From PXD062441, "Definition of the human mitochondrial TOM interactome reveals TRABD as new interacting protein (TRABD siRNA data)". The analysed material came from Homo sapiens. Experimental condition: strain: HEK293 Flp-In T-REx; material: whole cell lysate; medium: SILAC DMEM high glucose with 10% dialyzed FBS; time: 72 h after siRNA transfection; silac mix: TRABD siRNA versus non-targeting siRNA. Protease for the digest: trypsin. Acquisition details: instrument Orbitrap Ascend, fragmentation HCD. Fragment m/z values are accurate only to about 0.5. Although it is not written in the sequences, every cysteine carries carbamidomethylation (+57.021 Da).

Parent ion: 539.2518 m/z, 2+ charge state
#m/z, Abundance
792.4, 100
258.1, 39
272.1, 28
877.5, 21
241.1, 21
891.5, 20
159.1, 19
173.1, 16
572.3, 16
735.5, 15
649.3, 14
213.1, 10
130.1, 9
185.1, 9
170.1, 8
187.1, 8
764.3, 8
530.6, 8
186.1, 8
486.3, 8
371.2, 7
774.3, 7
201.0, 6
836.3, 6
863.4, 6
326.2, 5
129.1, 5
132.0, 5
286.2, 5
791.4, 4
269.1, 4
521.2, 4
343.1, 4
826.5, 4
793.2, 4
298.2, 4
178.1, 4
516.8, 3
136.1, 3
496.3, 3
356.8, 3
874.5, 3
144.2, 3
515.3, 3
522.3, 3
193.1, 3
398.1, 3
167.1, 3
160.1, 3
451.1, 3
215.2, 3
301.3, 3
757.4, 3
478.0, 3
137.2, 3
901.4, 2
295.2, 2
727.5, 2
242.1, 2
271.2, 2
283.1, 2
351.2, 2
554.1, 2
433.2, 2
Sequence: WVGYGQDSR(+10.01)
Reliability: almost certain, 99%
Modified residues: a heavy SILAC label on R9; Formula: C41[13C]6H66N10[15N]4O15; Monoisotopic mass: 1076.4915 Da; Explained intensity: 46%; Protein: Beta-galactosidase (lacZ, P00722); Protein positions: 159-167; Precursor neutral mass: 1076.489 Da; Residues whose order the peaks leave open: Q6-D7
Peak annotations: y(7) 792.4 | a(2) or y(4) 2+ 258.1 | y(2) 272.1 | y(8) 891.5 | y(5) 572.3 | y(6) 735.5 | y(1) 185.1 | y(7)-H2O 774.3 | b(2) 286.2 | b(3) 343.1 | imm(Y) 136.1 | y(8)-NH3 874.5 | y(4) 515.3